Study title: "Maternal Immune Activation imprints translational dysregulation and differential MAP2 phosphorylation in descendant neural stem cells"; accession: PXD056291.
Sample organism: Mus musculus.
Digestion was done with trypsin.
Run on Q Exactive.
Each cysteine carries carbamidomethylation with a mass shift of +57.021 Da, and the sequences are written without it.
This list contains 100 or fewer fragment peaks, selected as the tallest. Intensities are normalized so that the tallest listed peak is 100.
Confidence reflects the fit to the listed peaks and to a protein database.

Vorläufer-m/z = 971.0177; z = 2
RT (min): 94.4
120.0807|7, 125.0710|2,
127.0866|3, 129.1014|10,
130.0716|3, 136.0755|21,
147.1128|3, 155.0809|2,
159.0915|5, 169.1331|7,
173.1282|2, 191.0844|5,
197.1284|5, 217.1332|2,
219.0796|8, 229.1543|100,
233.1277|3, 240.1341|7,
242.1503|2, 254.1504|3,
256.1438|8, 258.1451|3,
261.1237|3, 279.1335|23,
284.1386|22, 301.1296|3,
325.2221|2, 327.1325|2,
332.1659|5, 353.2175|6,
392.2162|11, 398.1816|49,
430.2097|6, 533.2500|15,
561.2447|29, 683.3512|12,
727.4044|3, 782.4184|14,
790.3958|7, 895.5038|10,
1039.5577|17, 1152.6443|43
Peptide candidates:
1. KEPVGVCGIVIPWNYPL: highly likely
Modifications: only the fixed ones
Formula: C92H141N21O23S
Calculated mass: 1940.0230 Da
Error: -1.1 ppm
Matched intensity: 71%
Assignments: 136.0755 = imm(Y) | 159.0915 = imm(W) | 169.1331 = int PV-CO | 197.1284 = int PV | 229.1543 = y_2+ | 233.1277 = int YP-CO | 240.1341 = b_2-H2O+ | 254.1504 = int PVG | 256.1438 = int PW-CO | 258.1451 = b_2+ | 261.1237 = int YP | 284.1386 = int PW | 301.1296 = int WN | 353.2175 = int PVGV | 392.2162 = y_3+ | 398.1816 = int PWN | 430.2097 = int VCGI | 561.2447 = int PWNY | 1039.5577 = b_10+ | 1152.6443 = b_11+